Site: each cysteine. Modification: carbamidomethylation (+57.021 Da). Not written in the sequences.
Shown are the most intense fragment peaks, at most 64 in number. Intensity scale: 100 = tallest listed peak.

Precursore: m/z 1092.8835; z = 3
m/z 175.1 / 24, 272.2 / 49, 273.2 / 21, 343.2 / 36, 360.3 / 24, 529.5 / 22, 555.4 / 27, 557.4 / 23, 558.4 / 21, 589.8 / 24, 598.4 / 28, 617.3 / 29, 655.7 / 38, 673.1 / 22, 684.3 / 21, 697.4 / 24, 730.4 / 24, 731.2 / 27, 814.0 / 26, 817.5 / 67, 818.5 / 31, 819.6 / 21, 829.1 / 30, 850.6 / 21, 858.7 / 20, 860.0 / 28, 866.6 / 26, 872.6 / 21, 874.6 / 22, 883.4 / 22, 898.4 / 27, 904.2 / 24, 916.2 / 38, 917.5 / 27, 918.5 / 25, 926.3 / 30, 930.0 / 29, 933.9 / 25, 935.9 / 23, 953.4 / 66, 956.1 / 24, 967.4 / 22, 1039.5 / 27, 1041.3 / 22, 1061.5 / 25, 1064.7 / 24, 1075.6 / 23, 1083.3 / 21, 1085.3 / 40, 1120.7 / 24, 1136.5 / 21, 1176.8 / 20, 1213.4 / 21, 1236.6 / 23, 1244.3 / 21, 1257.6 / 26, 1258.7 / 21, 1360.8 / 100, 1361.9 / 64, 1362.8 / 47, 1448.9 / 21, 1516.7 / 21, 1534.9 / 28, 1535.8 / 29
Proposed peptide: SALAPSAVAGTVEADSATAASSPSLFVSLEQGQR selected as M+1
Confidence: 90%
PTMs: none; Molecular formula: C139H227N39O52; Cleavages seen: 13 of 33; Protein's organism: Toxoplasma gondii; Observed mass: 3275.629 Da (M+1 peak); Order not fixed by the main ion series: S1-L3, P5-A7, A9-E13, A14-A20, P23-S24, L25-V27, E30-Q31, G32-Q33
Ion assignments: y1 = 175.1, b3 = 272.2, b4 = 343.2, y3 = 360.3, b7 = 598.4, y5 = 617.3, b8 = 697.4, y6 = 730.4, y7 = 817.5, y7 isotope = 818.5, y18-H2O++ or y8 = 916.2, y21++ = 1061.5, y10 = 1176.8, y12 = 1360.8, y12 isotope = 1361.9, y14-H2O = 1516.7, y14 = 1534.9, y14 isotope = 1535.8

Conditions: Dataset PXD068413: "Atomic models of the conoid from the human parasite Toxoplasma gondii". The biological material was derived from Toxoplasma gondii. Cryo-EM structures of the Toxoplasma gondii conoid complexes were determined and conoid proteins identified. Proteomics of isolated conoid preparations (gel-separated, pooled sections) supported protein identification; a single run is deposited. Peptides were produced with trypsin as the protease. Analysis was carried out on Orbitrap Eclipse. The fragment scans are low resolution (about ±0.5 m/z).